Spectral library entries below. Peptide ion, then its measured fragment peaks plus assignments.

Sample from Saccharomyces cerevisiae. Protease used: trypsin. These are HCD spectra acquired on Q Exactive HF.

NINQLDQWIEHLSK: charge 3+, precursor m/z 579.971
(110.072 16) [imm. H]
(120.081 100)
(129.103 20) [y1-H2O]
(130.065 12)
(132.078 14)
(136.076 32)
(141.102 12)
(143.118 9)
(147.113 14) [y1]
(155.118 15)
(159.092 45) [imm. W]
(159.113 10)
(177.102 28)
(183.113 18)
(187.108 13)
(200.140 80) [a2]
(205.098 19)
(217.098 9)
(226.082 11)
(228.134 19) [b2]
(229.118 21)
(232.109 9)
(234.145 11) [y2]
(235.145 11)
(243.109 23)
(262.119 12)
(319.138 10)
(322.156 13)
(352.166 36)
(380.194 9) [internal IEH]
(467.266 10) [y4-NH3]
(484.290 16) [y4]
(613.332 23) [y5]
(698.367 9)
(726.415 21) [y6]
(888.438 10)
(912.494 21) [y7]
(1025.496 15)
(1155.583 18) [y9]
(1268.662 11) [y10]
Reliability: 0.99

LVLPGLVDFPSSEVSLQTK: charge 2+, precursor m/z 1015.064
(101.071 56) [imm. Q]
(104.053 16)
(120.081 15) [imm. F]
(155.082 47)
(169.134 45)
(183.113 16)
(185.165 56) [a2]
(200.139 20)
(213.160 100) [b2]
(217.137 63)
(240.171 14)
(245.131 34)
(248.161 18) [y2]
(255.145 22)
(260.106 31)
(268.165 84) [internal LPG]
(272.172 15)
(339.239 30)
(367.235 36) [internal VLPG]
(373.190 49)
(381.250 14) [internal LPGL]
(436.256 21)
(464.251 14)
(480.319 20) [b5]
(482.253 40)
(576.335 26) [y5]
(797.467 46)
(852.447 23) [y16^2]
(944.543 14)
(1072.567 15)
(1075.563 73) [y10]
(1108.083 15)
(1165.106 31)
(1222.634 30) [y11]
(1229.629 16)
(1286.148 17)
(1286.651 52)
(1336.187 35)
(1337.664 29) [y12]
(1436.728 14) [y13]
Reliability: 0.99